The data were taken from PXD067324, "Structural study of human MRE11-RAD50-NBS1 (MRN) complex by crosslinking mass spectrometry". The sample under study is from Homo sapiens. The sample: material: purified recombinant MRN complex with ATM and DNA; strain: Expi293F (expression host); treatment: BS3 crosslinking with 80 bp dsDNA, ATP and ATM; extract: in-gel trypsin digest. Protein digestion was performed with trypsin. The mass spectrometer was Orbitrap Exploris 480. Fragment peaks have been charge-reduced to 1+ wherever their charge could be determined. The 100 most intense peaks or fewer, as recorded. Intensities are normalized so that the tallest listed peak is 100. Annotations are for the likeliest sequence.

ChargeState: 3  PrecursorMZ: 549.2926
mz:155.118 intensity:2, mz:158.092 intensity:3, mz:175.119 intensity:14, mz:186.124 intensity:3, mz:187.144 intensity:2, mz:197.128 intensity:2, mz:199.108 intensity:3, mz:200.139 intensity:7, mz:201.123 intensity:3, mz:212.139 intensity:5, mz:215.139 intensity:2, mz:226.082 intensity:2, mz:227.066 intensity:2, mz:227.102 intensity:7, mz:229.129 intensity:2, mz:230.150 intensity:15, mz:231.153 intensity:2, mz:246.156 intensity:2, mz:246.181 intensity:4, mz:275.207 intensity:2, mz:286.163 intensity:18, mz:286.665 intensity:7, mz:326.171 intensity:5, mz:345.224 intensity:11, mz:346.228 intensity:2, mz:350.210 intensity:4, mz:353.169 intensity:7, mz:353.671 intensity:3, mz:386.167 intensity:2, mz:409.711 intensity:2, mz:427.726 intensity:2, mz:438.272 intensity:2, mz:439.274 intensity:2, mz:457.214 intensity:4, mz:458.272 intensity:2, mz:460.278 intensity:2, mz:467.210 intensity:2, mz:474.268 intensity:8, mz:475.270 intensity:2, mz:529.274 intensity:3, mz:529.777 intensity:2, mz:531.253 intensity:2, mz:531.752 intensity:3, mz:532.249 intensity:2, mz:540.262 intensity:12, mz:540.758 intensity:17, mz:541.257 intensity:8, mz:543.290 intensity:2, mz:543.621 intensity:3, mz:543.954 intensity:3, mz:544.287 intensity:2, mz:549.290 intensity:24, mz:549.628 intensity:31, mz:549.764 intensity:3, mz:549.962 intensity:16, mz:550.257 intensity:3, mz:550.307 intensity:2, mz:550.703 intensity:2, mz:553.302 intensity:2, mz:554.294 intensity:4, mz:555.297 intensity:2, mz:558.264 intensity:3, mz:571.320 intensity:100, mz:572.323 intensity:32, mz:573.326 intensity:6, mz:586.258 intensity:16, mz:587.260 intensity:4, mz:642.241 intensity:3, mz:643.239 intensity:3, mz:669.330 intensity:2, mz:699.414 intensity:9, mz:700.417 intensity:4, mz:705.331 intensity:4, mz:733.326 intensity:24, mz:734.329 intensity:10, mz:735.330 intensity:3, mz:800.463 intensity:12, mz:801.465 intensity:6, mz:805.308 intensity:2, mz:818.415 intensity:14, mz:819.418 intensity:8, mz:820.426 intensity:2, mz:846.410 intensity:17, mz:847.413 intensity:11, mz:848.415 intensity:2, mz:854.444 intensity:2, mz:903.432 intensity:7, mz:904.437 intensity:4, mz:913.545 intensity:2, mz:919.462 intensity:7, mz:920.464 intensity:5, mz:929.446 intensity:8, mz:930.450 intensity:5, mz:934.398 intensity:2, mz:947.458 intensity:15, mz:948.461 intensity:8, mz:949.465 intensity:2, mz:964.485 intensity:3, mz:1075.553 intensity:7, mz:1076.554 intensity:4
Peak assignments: y1+ +R at 175.119, y2+ +A at 246.156, y3+ +V at 345.224, y4+ +E at 474.268, y5+ +P at 571.320, y5++ at 286.163, y6+ +K at 699.414, y6++ at 350.210, y7+ +T at 800.463, y8+ +L at 913.545, b4+ at 457.214, b5+ +E at 586.258, b6+ +F at 733.326, b7+ +L at 846.410, b8+ +T at 947.458, b9+ +K at 1075.553, y2-NH3+ at 229.129, y5-NH3+ at 554.294, b8-H2O+ at 929.446, b9-H2O++ at 529.274, a2+ at 158.092, a5+ at 558.264, a6+ at 705.331, a7+ at 818.415, a8+ at 919.462, p-H2O+++ at 543.290, p-NH3+++ at 543.621, p+++ at 549.290, internal-LT-CO at 187.144, internal-LT-H2O at 197.128, internal-PE-CO at 199.108, internal-TK-H2O at 212.139, internal-LT at 215.139, internal-PE at 227.102, internal-TK at 230.150, internal-PEV at 326.171, internal-TK isotope at 231.153, y5++ isotope at 286.665, y3+ isotope at 346.228, y4+ isotope at 475.270, b9-H2O++ isotope at 529.777, p-NH3+++ isotope at 543.954, p-NH3+++ 2nd isotope at 544.287, p+++ isotope at 549.628, p+++ 2nd isotope at 549.962, y5-NH3+ isotope at 555.297, y5+ isotope at 572.323, y5+ 2nd isotope at 573.326, b5+ isotope at 587.260, y6+ isotope at 700.417, b6+ isotope at 734.329, b6+ 2nd isotope at 735.330, y7+ isotope at 801.465, a7+ isotope at 819.418, a7+ 2nd isotope at 820.426, b7+ isotope at 847.413, b7+ 2nd isotope at 848.415, a8+ isotope at 920.464, b8-H2O+ isotope at 930.450, b8+ isotope at 948.461, b8+ 2nd isotope at 949.465, b9+ isotope at 1076.554
Best match: ANRDEFLTKPEVAR
Match probability: 99%
Runners-up: none
Mods: none; Calculated mass: 1644.8584 Da; Mass error: -1.5 ppm; Matched intensity: 81%; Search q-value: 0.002; From protein: Serine-protein kinase ATM (ATM, Q13315); Organism: Homo sapiens; Neutral mass: 1644.856 Da; Cleavage: one end was not made by the enzyme